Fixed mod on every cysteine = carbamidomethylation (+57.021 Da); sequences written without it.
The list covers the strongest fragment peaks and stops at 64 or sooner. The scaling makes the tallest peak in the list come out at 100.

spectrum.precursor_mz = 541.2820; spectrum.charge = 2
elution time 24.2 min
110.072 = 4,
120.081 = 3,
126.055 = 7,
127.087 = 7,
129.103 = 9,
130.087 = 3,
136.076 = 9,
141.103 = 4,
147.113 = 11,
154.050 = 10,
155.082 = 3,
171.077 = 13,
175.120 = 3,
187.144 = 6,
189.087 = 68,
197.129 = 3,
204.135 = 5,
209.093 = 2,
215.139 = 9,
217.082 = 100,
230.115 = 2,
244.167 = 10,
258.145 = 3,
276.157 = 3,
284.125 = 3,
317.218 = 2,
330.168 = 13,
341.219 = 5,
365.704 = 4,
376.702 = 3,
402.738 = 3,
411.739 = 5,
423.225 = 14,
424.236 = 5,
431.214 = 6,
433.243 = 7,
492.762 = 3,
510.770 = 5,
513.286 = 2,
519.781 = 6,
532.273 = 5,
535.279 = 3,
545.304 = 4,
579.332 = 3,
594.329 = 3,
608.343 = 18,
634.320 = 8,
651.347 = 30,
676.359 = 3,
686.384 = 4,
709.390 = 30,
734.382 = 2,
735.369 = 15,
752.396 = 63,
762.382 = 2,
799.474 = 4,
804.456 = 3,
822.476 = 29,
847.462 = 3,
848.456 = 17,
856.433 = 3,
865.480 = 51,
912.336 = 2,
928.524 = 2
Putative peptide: SELTGK(+43.01)FEK
Estimated probability: 90%
Precursor mass error: +4.0 ppm
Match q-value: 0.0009
Taxon: Homo sapiens
Measured neutral mass: 1080.549 Da
Order not shown by the fragments: S1-E2
Assignments:
110.072 = 4 [unknown],
120.081 = 3 [F immonium],
126.055 = 7 [unknown],
127.087 = 7 [unknown],
129.103 = 9 [y1-H2O],
130.087 = 3 [y1-NH3],
136.076 = 9 [unknown],
141.103 = 4 [unknown],
147.113 = 11 [y1],
154.050 = 10 [unknown],
155.082 = 3 [unknown],
171.077 = 13 [unknown],
175.120 = 3 [unknown],
187.144 = 6 [int LT-CO],
189.087 = 68 [a2],
197.129 = 3 [int LT-H2O],
204.135 = 5 [unknown],
209.093 = 2 [unknown],
215.139 = 9 [int LT],
217.082 = 100 [b2],
230.115 = 2 [unknown],
244.167 = 10 [unknown],
258.145 = 3 [y2-H2O],
276.157 = 3 [y2],
284.125 = 3 [unknown],
317.218 = 2 [unknown],
330.168 = 13 [b3],
341.219 = 5 [unknown],
365.704 = 4 [unknown],
376.702 = 3 [y6 2+],
402.738 = 3 [unknown],
411.739 = 5 [unknown],
423.225 = 14 [y3],
424.236 = 5 [y7-H2O 2+],
431.214 = 6 [b4],
433.243 = 7 [y7 2+],
492.762 = 3 [unknown],
510.770 = 5 [unknown],
513.286 = 2 [unknown],
519.781 = 6 [unknown],
532.273 = 5 [p-H2O 2+],
535.279 = 3 [unknown],
545.304 = 4 [unknown],
579.332 = 3 [unknown],
594.329 = 3 [y4],
608.343 = 18 [unknown],
634.320 = 8 [y5-NH3],
651.347 = 30 [y5],
676.359 = 3 [unknown],
686.384 = 4 [unknown],
709.390 = 30 [unknown],
734.382 = 2 [y6-H2O],
735.369 = 15 [y6-NH3],
752.396 = 63 [y6],
762.382 = 2 [unknown],
799.474 = 4 [unknown],
804.456 = 3 [unknown],
822.476 = 29 [unknown],
847.462 = 3 [y7-H2O],
848.456 = 17 [y7-NH3],
856.433 = 3 [unknown],
865.480 = 51 [y7],
912.336 = 2 [unknown],
928.524 = 2 [unknown]

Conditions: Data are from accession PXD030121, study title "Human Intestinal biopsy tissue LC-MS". The sample was obtained from Homo sapiens. Sample conditions: material: colon biopsy tissue; clinical group: severe ulcerative colitis; treatment: none (no infliximab history). Cleaved with trypsin. Instrument used: Orbitrap Exploris 480. Fragmentation used: HCD.